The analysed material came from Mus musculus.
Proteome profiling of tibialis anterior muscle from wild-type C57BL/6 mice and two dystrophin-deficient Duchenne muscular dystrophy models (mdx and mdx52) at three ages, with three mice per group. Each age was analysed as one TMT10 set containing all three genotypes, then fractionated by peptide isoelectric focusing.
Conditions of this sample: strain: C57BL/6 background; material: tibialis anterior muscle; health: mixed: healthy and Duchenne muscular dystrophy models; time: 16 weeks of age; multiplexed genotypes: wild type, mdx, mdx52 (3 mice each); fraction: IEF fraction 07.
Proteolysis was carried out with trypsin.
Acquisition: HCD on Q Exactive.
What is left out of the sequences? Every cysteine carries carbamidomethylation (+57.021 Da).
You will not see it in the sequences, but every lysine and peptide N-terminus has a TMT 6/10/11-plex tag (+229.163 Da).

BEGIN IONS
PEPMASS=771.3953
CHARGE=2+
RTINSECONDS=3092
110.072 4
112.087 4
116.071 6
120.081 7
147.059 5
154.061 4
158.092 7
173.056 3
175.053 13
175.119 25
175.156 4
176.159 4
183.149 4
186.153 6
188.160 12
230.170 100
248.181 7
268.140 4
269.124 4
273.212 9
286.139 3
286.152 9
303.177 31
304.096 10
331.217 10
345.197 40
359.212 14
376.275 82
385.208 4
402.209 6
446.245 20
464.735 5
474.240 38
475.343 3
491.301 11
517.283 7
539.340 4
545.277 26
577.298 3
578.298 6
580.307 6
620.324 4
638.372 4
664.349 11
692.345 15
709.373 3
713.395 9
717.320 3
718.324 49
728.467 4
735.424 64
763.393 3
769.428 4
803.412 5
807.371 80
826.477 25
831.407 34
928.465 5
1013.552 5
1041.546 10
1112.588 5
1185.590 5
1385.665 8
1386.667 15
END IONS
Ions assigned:
376.275 → y1
491.301 → y2
638.372 → y3
735.424 → y4
345.197 → b1
474.240 → b2
545.277 → b3
692.345 → b4
807.371 → b5
359.212 → y4-18(2+)
446.245 → a2
517.283 → a3
664.349 → a4
120.081 → immonium F
230.170 → cleaved tag
Candidate: DEAFDPFDK
ID confidence: 99%
Runners-up: none close
PTMs: only the fixed ones; Elemental formula: C65[13C]8H106N12[15N]2O22; Error: -3.5 ppm; Backbone bonds with an ion: 8 of 8; Protein match: 1-phosphatidylinositol 4,5-bisphosphate phosphodiesterase gamma-1 (Plcg1, Q62077); Residues: 1071-1079; Residues whose order the peaks leave open: none